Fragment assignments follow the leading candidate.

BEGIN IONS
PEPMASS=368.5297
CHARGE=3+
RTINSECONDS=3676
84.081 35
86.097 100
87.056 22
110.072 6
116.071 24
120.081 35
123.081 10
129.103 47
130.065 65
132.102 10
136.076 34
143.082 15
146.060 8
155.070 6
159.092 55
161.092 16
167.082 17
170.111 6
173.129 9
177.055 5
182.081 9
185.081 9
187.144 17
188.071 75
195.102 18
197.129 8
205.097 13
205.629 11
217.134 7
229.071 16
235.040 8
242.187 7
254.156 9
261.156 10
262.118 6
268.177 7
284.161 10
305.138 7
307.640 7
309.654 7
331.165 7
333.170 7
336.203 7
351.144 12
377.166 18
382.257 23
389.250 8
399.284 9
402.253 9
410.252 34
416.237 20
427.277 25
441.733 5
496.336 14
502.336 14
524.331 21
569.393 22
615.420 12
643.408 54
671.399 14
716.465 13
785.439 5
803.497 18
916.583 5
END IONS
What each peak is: 84.081 [K-NH3 immonium]; 87.056 [N immonium]; 120.081 [F immonium]; 159.092 [W immonium]; 170.111 [b3-NH3^2+]; 205.097 [y1]; 205.629 [b4-NH3^2+]; 254.156 [b5-NH3^2+]; 268.177 [b2-NH3]; 336.203 [b6^2+]; 399.284 [a4]; 410.252 [b4-NH3]; 427.277 [b4]; 441.733 [b8-NH3^2+]; 496.336 [a5]; 524.331 [b5]; 643.408 [a6]; 671.399 [b6]; 785.439 [b7]
Suggested sequence: KRAAPFNNW - 0.99
Elemental formula: C51H74N16O12; Share of listed intensity explained: 33%; Bond coverage: 5 of 8; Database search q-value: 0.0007; Precursor neutral mass: 1102.567 Da; Order not fixed by the main ion series: K1-A4

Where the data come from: Biological source: Homo sapiens. The sample: material: ovarian tumor tissue; clinical group: high-grade serous ovarian carcinoma; extract: MHC class I immunoprecipitated peptides (W6/32). A protease was not used on the sample before the peptides were measured. Note that the instrument was Q Exactive HF.